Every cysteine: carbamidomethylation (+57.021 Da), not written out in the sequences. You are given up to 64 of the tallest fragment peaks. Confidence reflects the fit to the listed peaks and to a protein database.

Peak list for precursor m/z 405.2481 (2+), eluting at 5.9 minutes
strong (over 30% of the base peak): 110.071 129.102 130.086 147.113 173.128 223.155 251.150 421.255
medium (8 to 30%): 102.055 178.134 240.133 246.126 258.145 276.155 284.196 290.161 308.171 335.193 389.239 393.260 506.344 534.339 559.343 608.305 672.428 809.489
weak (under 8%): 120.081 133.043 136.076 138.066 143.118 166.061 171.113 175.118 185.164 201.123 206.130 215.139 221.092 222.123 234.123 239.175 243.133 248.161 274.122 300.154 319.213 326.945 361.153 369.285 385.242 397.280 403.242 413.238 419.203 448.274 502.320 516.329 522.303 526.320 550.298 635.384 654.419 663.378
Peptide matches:
- HLGLLEK, 0.99
PTMs: none
Monoisotopic mass: 808.4807 Da
Precursor error: +1.2 ppm
Bond coverage: 6 of 6
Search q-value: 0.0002
Neutral mass: 808.482 Da
Peaks accounted for:
102.055 → imm E
110.071 → imm H
129.102 → y1-H2O
130.086 → y1-NH3
143.118 → internal-LG-CO
147.113 → y1
171.113 → internal-LG
215.139 → internal-LE-CO
223.155 → a2
243.133 → internal-LE
251.150 → b2
258.145 → y2-H2O
276.155 → y2
284.196 → internal-LGL
290.161 → b3-H2O
308.171 → b3
389.239 → y3
393.260 → a4
397.280 → internal-LGLL
403.242 → b4-H2O
413.238 → internal-GLLE
421.255 → b4
502.320 → y4
506.344 → a5
516.329 → b5-H2O
534.339 → b5
559.343 → y5
635.384 → a6
654.419 → y6-H2O
663.378 → b6
672.428 → y6
809.489 → precursor

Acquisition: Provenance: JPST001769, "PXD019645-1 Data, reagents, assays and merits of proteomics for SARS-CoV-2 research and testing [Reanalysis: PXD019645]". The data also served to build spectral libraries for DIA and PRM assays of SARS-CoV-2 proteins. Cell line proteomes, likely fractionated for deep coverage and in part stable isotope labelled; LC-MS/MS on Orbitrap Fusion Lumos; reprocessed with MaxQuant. The protein sample was treated with trypsin for digestion. The experiment used Orbitrap Fusion Lumos as its mass spectrometer.